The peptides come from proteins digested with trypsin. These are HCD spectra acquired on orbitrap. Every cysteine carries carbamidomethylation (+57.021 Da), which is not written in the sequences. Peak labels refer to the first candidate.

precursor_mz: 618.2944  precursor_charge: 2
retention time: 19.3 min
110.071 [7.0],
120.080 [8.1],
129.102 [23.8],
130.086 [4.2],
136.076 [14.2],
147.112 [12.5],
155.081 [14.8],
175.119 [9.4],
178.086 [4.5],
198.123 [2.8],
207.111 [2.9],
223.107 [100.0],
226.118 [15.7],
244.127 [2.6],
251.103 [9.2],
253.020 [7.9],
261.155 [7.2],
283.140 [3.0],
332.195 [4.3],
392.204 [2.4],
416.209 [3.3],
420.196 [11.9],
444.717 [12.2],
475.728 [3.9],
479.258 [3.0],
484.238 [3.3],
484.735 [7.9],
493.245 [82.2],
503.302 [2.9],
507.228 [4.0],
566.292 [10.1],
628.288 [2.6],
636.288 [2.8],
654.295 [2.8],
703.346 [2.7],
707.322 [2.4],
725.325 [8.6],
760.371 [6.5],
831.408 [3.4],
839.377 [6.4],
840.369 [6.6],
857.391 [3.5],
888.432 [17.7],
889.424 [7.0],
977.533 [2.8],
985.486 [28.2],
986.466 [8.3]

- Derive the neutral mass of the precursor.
  From (m/z − 1.00728) × 2 we get 1234.574 Da.

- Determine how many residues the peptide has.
  A total of 12 residues.

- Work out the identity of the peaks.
  110.071,H immonium
120.080,F immonium
129.102,y1-H2O
130.086,y1-NH3
136.076,Y immonium
147.112,y1
155.081,PG internal
223.107,a2
226.118,PGA internal
244.127,y2-NH3
251.103,b2
261.155,y2
283.140,PGAG internal
332.195,y3
416.209,y8²⁺
420.196,PGAGH internal
444.717,y9²⁺
479.258,y4
484.238,y10-H2O²⁺
484.735,y10-NH3²⁺
493.245,y10²⁺
507.228,PGAGHS internal
566.292,y5
703.346,y6
760.371,y7
831.408,y8
888.432,y9
985.486,y10

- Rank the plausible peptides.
  SYPGAGHSFANK
Chance of being right: 99%

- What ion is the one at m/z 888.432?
  It is y9 at m/z 888.432: the last 9 residues (GAGHSFANK), charge 1+.

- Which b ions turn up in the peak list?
  b2.